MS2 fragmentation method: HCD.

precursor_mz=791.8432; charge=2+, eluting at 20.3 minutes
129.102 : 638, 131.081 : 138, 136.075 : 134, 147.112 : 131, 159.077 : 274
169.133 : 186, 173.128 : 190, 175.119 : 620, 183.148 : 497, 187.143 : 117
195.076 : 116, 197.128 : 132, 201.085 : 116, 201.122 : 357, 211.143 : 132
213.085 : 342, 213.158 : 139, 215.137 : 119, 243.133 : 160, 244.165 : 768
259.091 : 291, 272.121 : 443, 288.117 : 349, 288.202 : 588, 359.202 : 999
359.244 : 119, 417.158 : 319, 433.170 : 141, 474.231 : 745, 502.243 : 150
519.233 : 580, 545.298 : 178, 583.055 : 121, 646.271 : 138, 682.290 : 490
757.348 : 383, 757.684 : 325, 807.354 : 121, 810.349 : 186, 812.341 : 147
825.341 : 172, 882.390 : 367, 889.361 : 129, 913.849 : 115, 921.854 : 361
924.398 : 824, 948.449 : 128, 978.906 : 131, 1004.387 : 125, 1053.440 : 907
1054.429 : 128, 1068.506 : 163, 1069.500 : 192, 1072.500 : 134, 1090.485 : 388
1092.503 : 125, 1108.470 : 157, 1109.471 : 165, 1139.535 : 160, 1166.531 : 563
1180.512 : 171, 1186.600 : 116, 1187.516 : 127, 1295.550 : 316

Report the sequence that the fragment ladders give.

Precursor m/z 791.8432, charge 2+, neutral mass 1581.672 Da.

y ions: C-terminus first, starting mass water plus a proton (19.018):
y1 175.119: +156.101 = R
y3 359.202: +184.083 = tentatively P + S, order unknown
y4 519.233: +160.031 = C(+57.02)
y5 682.290: +163.057 = Y
y6 810.349: +128.059 = Q
y7 924.398: +114.049 = N
y8 1053.440: +129.042 = E
y9 1166.531: +113.091 = L/I
What is left from the last y ion to MH+: 416.15 = a gap that this step does not resolve

b ions in order from the N-terminus, measured from a proton (1.007):
b2 159.077: +158.070 = tentatively A + S, or G + T, order unknown
b3 288.117: +129.040 = E
b4 417.158: +129.041 = E

Combined: <158.070>EELENQYC[+57.0215]<184.083>R. These steps give only the mass of each gap. Leu and Ile weigh the same, so both are written L.

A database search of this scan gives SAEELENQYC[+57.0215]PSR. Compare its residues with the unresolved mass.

158.070: SA, 158.069 by calculation
184.083: PS, 184.085 by calculation
Whole peptide: calculated 1581.673 Da, measured 1581.672.

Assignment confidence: confident
Labelled peaks:
131.081	a(2)
136.075	Y immonium
159.077	b(2)
175.119	y(1)
288.117	b(3)
359.202	y(3)
417.158	b(4)
519.233	y(4)
682.290	y(5)
810.349	y(6)
924.398	y(7)
1053.440	y(8)
1166.531	y(9)
1295.550	y(10)